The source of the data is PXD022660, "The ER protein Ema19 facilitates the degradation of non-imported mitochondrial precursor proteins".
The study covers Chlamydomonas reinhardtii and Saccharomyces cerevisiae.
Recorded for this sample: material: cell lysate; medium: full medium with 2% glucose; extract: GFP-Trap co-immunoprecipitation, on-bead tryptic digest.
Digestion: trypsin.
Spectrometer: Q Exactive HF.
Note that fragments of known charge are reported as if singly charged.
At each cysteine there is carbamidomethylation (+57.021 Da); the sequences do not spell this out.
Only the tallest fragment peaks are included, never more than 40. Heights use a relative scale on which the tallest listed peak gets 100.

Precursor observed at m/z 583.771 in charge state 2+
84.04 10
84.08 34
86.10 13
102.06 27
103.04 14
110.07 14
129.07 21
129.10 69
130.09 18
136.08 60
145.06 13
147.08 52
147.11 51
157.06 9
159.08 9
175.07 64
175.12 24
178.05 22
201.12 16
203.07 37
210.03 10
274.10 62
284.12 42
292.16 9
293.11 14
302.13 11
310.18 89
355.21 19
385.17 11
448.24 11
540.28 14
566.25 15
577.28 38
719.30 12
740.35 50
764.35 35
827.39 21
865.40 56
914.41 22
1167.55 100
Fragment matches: none
ID: none found
Measured neutral mass: 1165.527 Da